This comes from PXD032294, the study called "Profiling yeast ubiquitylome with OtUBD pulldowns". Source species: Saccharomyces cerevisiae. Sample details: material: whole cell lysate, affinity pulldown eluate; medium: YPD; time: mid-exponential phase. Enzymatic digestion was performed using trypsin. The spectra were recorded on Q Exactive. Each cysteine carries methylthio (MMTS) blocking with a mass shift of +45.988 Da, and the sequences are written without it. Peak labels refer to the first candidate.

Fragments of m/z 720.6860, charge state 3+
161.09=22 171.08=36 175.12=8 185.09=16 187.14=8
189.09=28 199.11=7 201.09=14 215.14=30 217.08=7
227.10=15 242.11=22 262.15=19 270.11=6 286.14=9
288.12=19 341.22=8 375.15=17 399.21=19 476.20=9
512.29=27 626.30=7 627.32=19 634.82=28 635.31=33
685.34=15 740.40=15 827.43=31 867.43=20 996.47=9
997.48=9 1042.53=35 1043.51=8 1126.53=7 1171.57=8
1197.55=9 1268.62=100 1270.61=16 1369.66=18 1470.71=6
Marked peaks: 161.09: a2 | 171.08: b2-H2O | 175.12: y1 | 187.14: internal TL-CO | 189.09: b2 | 199.11: internal TP | 215.14: internal TL | 217.08: internal DT | 227.10: internal PE | 242.11: b3-H2O | 262.15: y2 | 270.11: internal ADT-H2O | 288.12: internal ADT | 375.15: b4 | 399.21: y3 | 476.20: b5 | 512.29: y4 | 626.30: y11-NH3²⁺ | 627.32: y5 | 634.82: y11²⁺ | 635.31: y11²⁺ isotope | 685.34: y12²⁺ | 740.40: y6 | 827.43: y7 | 1042.53: y9 | 1171.57: y10 | 1268.62: y11 | 1369.66: y12 | 1470.71: y13
Sequences that fit:
- TSADTLTTTPESQSLDLHSR (prob. 0.99)
Elemental formula: C88H146N26O37
Calculated mass: 2159.0342 Da
Share of listed intensity explained: 83%
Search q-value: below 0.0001
From protein: Nitrogen permease reactivator protein (NPR1, P22211)
Residues: 23-42
Protein's organism: Saccharomyces cerevisiae
Observed mass: 2159.036 Da
Order taken from the database: T1-S2, A3-D4, L6-T7, S12-Q13